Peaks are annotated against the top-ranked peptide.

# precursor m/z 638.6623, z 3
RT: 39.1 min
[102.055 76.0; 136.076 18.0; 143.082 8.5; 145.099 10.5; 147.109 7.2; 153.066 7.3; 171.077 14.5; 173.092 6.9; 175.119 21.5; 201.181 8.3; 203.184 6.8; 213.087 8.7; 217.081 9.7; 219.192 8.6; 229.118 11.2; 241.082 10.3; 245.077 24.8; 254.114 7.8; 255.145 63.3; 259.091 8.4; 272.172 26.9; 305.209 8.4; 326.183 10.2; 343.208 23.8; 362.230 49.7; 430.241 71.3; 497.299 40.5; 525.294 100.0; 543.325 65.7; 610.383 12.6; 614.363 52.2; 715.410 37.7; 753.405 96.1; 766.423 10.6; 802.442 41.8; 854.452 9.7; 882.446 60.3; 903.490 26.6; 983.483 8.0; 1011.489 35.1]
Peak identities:
mz,ion
525.29,b2
753.41,b4
102.06,imm(E)
430.24,y4
543.33,y5
255.15,y2-NH3
882.45,b5
614.36,y6
802.44,y8
497.30,a2
715.41,y7
1011.49,b6
272.17,y2
903.49,y9
245.08,int(DE)
343.21,y3
175.12,y1
136.08,imm(Y)
610.38,a3
229.12,int(LD)
241.08,int(EE-H2O)
326.18,y3-NH3
854.45,a5
217.08,int(DE-CO)
259.09,int(EE)
173.09,int(TA)
Best match: [+304.2054]-GYLDEETSTALSAPR, probability 0.99
Calculated monoisotopic mass: 1912.9685 Da
Mass error: -1.8 ppm
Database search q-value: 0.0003
Measured neutral mass: 1912.965 Da

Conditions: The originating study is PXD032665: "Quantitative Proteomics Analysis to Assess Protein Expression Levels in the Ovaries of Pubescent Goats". The sample derives from Capra hircus. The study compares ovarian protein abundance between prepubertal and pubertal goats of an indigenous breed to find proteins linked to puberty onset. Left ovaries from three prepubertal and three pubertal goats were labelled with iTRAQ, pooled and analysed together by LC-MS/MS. Enzyme: trypsin. Mass spectrometer used: Q Exactive HF.